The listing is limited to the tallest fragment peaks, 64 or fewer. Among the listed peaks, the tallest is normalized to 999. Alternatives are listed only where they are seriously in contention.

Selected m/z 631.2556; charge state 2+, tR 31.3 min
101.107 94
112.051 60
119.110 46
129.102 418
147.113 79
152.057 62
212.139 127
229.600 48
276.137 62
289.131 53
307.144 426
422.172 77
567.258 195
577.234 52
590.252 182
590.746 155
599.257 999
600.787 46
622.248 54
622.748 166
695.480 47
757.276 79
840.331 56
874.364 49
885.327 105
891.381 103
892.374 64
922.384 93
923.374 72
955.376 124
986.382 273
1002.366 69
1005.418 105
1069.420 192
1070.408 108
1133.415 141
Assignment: KM(+15.99)TGAGM(+15.99)MDC(+57.02)K
Match probability: 55%
Not ruled out: KM(+15.99)TGAGMM(+15.99)DC(+57.02)K, probability 45%
Positional isomers that this scan does not fully resolve.
Peak labels for the first candidate: a(1) 101.11; y(1)-18 129.10; y(1) 147.11; b(2)-64 212.14; b(2) 276.14; y(2)-18 289.13; y(2) 307.14; y(3) 422.17; p-64(2+) 599.26; p-18(2+) 622.25; p-17(2+) 622.75; y(6) 757.28; b(8) 840.33; y(8) 885.33; y(9)-64 922.38; b(9) 955.38; y(9) 986.38; y(10)-64 1069.42; y(10) 1133.42

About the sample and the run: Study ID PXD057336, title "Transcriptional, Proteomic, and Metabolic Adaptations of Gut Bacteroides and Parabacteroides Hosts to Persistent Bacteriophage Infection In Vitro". Enzymatic digestion was performed using trypsin. These are HCD spectra acquired on Orbitrap Exploris 480.